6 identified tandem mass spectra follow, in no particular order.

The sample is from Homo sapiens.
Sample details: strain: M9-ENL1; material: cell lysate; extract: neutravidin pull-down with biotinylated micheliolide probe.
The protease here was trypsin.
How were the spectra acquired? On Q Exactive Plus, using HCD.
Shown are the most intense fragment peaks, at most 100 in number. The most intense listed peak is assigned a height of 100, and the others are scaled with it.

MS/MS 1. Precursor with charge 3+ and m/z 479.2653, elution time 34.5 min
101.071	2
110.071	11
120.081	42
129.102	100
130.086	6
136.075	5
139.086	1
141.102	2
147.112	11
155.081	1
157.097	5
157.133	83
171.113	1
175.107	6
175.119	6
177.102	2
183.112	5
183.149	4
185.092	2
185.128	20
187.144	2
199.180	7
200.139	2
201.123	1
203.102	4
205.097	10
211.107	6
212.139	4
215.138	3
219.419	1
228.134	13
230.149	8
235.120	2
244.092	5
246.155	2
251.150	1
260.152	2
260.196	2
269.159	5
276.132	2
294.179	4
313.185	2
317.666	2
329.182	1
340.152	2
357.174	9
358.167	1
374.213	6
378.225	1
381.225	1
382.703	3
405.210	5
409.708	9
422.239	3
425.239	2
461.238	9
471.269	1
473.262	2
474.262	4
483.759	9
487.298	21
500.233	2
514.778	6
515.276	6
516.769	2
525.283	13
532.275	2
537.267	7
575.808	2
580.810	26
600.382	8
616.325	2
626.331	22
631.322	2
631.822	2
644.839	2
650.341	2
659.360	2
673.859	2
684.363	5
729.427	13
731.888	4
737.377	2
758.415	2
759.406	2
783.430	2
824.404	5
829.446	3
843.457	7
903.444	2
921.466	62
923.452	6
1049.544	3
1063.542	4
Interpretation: ALTTKPSSLDQFK
Confidence: confident
Mods: none | Protein: Engulfment and cell motility protein 1 (ELMO1, Q92556)
Fragment annotation: 101.07 (Imm-Q) | 120.08 (Imm-F) | 129.10 (y1-H2O) | 130.09 (y1-NH3) | 147.11 (y1) | 157.10 (internal PS-CO) | 157.13 (a2) | 175.11 (internal TT-CO) | 183.11 (internal SL-H2O) | 185.09 (internal PS) | 185.13 (b2) | 187.14 (internal LT-CO) | 201.12 (internal SL) | 203.10 (internal TT) | 212.14 (internal TK-H2O) | 215.14 (internal LT) | 230.15 (internal TK) | 244.09 (internal DQ) | 276.13 (internal QF) | 294.18 (y2) | 313.19 (internal KPS) | 357.17 (internal LDQ) | 405.21 (y3-NH3) | 422.24 (y3) | 461.24 (y8^2) | 473.26 (p-H2O^3) | 500.23 (internal PSSLD) | 516.77 (y9-NH3^2) | 525.28 (y9^2) | 537.27 (y4) | 575.81 (y10^2) | 626.33 (y11^2) | 650.34 (y5) | 673.86 (y12-H2O^2) | 737.38 (y6) | 824.40 (y7) | 903.44 (y8-H2O) | 921.47 (y8) | 1049.54 (y9)

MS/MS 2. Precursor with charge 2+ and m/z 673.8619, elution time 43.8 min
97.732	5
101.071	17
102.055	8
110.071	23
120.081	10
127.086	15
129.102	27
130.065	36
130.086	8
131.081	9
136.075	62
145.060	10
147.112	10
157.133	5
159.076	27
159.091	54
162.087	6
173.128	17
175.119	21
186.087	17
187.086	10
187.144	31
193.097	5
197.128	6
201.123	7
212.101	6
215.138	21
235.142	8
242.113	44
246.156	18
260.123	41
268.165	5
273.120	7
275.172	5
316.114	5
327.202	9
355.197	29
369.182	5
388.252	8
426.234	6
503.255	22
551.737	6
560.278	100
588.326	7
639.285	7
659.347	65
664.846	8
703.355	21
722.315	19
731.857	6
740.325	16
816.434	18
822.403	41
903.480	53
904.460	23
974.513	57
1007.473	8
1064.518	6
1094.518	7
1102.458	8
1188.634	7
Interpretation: SATLASIDAELQK
Confidence: confident
Mods: none | Protein: Kinesin-1 heavy chain (KIF5B, P33176)
Fragment annotation: 101.07 (Imm-Q) | 102.06 (Imm-E) | 129.10 (y1-H2O) | 130.09 (y1-NH3) | 131.08 (a2) | 147.11 (y1) | 159.08 (b2) | 242.11 (b3-H2O) | 260.12 (b3) | 275.17 (y2) | 316.11 (internal DAE) | 355.20 (b4-H2O) | 388.25 (y3) | 426.23 (b5-H2O) | 588.33 (y5) | 664.85 (p-H2O^2) | 703.36 (y6) | 816.43 (y7) | 903.48 (y8) | 974.51 (y9) | 1188.63 (y11)

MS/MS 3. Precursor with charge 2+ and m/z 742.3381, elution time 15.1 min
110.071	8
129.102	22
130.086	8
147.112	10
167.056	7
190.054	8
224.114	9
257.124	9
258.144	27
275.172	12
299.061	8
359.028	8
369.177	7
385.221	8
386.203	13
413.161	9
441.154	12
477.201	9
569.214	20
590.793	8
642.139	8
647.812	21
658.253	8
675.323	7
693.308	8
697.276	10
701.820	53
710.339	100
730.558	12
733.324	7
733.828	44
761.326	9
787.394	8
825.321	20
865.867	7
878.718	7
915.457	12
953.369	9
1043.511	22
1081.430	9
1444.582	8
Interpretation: [+42.0106]-M[+15.9949]NHQQQQQQQK
Confidence: confident
Mods: acetylation on the N-terminus and oxidation on M1 | Protein: Ubiquitin carboxyl-terminal hydrolase 7 (USP7, Q93009)
Fragment annotation: 110.07 (Imm-H) | 129.10 (y1-H2O) | 130.09 (y1-NH3) | 147.11 (y1) | 190.05 (b1) | 257.12 (internal QQ) | 258.14 (y2-NH3) | 275.17 (y2) | 386.20 (y3-NH3) | 413.16 (b6^2) | 441.15 (b3) | 477.20 (b7^2) | 569.21 (b4) | 590.79 (y9^2) | 647.81 (y10^2) | 697.28 (b5) | 710.34 (p-CH4SO^2) | 733.32 (p-H2O^2) | 733.83 (p-NH3^2) | 761.33 (b6-CH4SO) | 787.39 (y6) | 825.32 (b6) | 915.46 (y7) | 953.37 (b7) | 1043.51 (y8) | 1081.43 (b8)

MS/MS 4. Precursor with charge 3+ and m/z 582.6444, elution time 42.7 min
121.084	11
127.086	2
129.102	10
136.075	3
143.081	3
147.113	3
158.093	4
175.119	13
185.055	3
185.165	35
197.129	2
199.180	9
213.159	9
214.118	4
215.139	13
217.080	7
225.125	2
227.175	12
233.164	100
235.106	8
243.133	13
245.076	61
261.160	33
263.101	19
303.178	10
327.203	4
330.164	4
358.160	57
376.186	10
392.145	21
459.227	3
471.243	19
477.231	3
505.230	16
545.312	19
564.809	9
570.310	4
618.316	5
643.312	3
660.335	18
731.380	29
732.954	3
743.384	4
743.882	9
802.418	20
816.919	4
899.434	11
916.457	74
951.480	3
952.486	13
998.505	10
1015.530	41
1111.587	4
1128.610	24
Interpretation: IFDEILVNAADNKQR
Confidence: confident
Mods: none
Fragment annotation: 143.08 (internal AA) | 158.09 (y1-NH3) | 175.12 (y1) | 185.17 (internal LV-CO) | 199.18 (internal IL-CO) | 213.16 (internal LV) | 214.12 (internal VN) | 215.14 (internal EI-CO) | 217.08 (internal DE-CO) | 225.13 (internal EI-H2O) | 227.18 (internal IL) | 233.16 (a2) | 235.11 (internal FD-CO) | 243.13 (internal EI) | 245.08 (internal DE) | 261.16 (b2) | 263.10 (internal FD) | 303.18 (y2) | 327.20 (internal LVN) | 358.16 (internal DEI) | 376.19 (b3) | 392.15 (internal FDE) | 471.24 (internal DEIL) | 477.23 (a4) | 505.23 (b4) | 545.31 (y4) | 564.81 (y10^2) | 618.32 (b5) | 643.31 (y5-NH3) | 660.34 (y5) | 731.38 (y6) | 743.38 (y13^2) | 802.42 (y7) | 816.92 (y14^2) | 899.43 (y8-NH3) | 916.46 (y8) | 1111.59 (y10-NH3) | 1128.61 (y10)

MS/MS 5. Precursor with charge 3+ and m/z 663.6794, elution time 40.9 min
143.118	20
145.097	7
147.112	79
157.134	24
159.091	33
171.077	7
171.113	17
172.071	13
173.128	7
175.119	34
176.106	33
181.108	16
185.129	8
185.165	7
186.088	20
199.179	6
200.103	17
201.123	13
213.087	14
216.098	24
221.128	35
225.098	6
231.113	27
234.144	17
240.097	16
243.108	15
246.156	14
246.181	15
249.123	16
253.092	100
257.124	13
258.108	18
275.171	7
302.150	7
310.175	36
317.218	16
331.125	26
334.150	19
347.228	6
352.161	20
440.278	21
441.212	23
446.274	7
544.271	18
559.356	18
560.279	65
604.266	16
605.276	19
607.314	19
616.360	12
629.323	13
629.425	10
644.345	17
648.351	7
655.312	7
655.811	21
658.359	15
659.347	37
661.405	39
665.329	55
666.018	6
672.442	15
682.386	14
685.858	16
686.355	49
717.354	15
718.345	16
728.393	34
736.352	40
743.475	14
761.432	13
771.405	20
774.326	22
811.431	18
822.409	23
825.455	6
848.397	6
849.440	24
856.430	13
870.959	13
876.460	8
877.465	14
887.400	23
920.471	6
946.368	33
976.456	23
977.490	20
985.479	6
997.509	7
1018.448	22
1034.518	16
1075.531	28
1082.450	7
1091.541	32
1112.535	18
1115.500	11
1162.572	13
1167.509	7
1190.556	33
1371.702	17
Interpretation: AIKNDSVVAGGGAIEMELSK
Confidence: confident
Mods: none | Protein: T-complex protein 1 subunit eta (CCT7, Q99832)
Fragment annotation: 147.11 (y1) | 157.13 (a2) | 185.13 (b2) | 234.14 (y2) | 347.23 (y3) | 607.31 (y5) | 629.32 (b6) | 718.35 (y6-H2O) | 728.39 (b7) | 736.35 (y6) | 849.44 (y7) | 920.47 (y8) | 977.49 (y9) | 1034.52 (y10) | 1091.54 (y11) | 1162.57 (y12)

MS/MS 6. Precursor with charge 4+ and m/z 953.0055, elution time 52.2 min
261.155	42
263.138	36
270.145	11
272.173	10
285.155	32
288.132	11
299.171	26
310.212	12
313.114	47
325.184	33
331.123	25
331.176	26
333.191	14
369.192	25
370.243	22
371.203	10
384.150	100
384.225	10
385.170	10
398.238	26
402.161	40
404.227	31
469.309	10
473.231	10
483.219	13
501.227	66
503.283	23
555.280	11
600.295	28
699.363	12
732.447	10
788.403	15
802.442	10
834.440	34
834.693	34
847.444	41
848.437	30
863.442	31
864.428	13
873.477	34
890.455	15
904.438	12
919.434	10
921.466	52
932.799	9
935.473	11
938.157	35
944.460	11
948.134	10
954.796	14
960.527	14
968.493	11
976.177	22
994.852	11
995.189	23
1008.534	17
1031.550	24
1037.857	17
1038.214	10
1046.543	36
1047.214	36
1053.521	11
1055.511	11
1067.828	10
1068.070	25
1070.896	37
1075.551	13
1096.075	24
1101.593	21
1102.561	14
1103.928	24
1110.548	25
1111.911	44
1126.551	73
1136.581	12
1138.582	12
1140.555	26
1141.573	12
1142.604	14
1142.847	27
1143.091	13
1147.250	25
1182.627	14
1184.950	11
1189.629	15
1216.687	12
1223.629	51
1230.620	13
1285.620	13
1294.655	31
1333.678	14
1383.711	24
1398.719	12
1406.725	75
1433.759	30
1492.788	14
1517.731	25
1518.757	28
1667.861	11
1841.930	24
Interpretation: DQSAVVVQGLPEGVAFKHPENYDLATLKWILENK
Confidence: fairly confident
Mods: none | Protein: General transcription factor II-I (GTF2I, P78347)
Fragment annotation: 261.16 (y2) | 285.16 (internal VQG) | 299.17 (internal QGL) | 313.11 (b3-H2O) | 331.12 (b3) | 384.15 (b4-H2O) | 384.23 (internal VVQG) | 398.24 (internal VQGL) | 402.16 (b4) | 473.23 (a5) | 483.22 (b5-H2O) | 501.23 (b5) | 503.28 (y4) | 600.30 (b6) | 699.36 (b7) | 802.44 (y6) | 938.16 (y24^3) | 994.85 (y26^3) | 995.19 (y26^3 M+1) | 1223.63 (b12) | 1406.73 (y24^2)